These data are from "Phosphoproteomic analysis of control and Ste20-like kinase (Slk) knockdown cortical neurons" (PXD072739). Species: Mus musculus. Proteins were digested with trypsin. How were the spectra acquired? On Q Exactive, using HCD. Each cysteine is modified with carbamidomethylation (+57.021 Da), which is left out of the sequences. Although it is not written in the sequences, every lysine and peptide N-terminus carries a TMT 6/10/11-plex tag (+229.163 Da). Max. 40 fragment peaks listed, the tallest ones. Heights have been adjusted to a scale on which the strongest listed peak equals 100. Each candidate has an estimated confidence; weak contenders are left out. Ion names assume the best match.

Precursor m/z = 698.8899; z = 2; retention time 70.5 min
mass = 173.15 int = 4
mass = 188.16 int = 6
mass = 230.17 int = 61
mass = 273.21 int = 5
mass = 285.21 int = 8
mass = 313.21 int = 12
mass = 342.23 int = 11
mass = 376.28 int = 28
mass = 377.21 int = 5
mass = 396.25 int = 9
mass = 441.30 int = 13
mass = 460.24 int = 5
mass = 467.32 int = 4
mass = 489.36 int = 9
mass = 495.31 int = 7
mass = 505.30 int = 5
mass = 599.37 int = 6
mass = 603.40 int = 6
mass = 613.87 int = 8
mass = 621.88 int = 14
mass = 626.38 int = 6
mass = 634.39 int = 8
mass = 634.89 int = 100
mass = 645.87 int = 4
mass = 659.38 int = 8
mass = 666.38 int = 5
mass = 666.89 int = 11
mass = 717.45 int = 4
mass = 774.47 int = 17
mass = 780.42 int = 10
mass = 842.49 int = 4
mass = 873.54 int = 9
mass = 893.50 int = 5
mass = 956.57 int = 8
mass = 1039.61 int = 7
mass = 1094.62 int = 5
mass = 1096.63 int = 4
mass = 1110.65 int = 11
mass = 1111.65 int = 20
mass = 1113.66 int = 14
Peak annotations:
  230.17 whole tag
  376.28 y1
  377.21 b1
  460.24 b2-CH4SO
  489.36 y2
  603.40 y3
  666.89 p-CH4SO++
  717.45 y4
  774.47 y5
  873.54 y6
  956.57 y7-CH4SO
Putative peptide: M[Oxidation]M[Oxidation]VGNNLK - 0.99
Mods: oxidation on M1 and oxidation on M2; Elemental formula: C53[13C]8H107N13[15N]2O17S2; Theoretical neutral mass: 1395.7620 Da; Bonds covered: 7 of 7; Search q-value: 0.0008; Precursor neutral mass: 1395.765 Da; Stretches of unproven order: none